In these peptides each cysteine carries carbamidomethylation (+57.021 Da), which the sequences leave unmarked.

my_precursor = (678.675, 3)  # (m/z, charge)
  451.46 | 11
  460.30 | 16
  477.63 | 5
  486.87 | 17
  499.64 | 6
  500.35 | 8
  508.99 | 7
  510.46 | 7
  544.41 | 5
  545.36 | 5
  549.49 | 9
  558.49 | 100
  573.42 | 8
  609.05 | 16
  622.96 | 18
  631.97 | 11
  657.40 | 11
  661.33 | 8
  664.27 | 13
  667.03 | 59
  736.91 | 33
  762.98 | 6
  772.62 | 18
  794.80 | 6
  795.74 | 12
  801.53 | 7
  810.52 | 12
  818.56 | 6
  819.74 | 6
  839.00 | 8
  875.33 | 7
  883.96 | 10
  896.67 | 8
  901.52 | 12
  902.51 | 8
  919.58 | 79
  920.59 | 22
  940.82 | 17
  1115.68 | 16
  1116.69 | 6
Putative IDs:
1. QYHPYETPVFDFIEIK[Label:13C(6)15N(2)] (0.99)
Molecular formula: C92[13C]6H136N18[15N]2O27 | Theoretical neutral mass: 2033.0026 Da | Matched intensity: 60% | Backbone bonds with an ion: 8 of 15 | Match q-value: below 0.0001 | Source protein: GTP cyclohydrolase 1 type 2 homolog (SAV1559, P67272) | Protein's organism: Staphylococcus aureus | Measured neutral mass: 2033.003 Da
Peaks accounted for: 460.30 = b7(2+) or y7(2+), 508.99 = b8(2+), 510.46 = y4, 549.49 = b9-18(2+) or y9-18(2+), 558.49 = y9(2+) or b9(2+), 609.05 = y10(2+), 622.96 = b10-18(2+), 631.97 = b10(2+), 657.40 = y5, 762.98 = b12(2+), 772.62 = y6, 801.53 = b6-17, 810.52 = b13-18(2+), 818.56 = b6, 819.74 = b13(2+), 883.96 = b14(2+), 901.52 = b7-18 or y7-18, 919.58 = y7 or b7, 940.82 = b15(2+), 1115.68 = y9 or b9

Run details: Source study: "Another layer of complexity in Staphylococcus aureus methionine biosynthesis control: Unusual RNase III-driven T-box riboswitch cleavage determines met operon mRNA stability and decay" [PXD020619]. Organism of origin: Staphylococcus aureus subsp. aureus str. Newman. Enzyme used for proteolysis: trypsin. Fragmentation was done with CID. The fragment scans are low resolution (about ±0.5 m/z).